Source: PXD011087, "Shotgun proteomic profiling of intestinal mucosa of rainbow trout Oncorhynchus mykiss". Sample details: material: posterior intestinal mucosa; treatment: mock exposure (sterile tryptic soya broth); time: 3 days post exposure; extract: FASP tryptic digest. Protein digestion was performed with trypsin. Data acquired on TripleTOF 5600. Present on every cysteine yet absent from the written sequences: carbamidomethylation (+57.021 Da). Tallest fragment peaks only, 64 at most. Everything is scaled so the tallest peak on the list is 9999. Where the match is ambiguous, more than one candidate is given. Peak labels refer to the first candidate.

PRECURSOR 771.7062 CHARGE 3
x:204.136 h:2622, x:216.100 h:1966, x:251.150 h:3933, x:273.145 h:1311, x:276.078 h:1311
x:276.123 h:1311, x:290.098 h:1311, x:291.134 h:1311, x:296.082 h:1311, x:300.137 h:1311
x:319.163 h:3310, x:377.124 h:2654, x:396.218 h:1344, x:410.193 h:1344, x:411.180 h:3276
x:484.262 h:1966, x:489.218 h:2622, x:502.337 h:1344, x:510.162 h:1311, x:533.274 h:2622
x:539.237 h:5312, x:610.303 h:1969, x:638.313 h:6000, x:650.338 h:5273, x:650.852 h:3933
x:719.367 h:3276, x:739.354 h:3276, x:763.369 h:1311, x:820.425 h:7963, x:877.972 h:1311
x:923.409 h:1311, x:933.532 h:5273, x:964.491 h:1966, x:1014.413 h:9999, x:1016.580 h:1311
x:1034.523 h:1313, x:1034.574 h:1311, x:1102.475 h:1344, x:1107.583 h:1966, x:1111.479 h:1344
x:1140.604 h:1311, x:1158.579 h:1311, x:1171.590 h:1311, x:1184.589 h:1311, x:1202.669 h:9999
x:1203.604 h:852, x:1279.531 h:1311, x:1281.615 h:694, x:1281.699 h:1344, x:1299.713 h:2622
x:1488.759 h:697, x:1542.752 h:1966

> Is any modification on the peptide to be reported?
No modifications to list.

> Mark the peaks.
mz,ion
204.136,y2
251.150,b2
319.163,y3
411.180,b3
539.237,b4
638.313,b5
650.338,y12(2+)
719.367,y6
739.354,b6
820.425,y7
1014.413,b8
1111.479,b9
1279.531,b11
1281.699,y12-H2O
1299.713,y12

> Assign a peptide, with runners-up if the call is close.
LHCQVTCDPPATITWTLDGK (99%)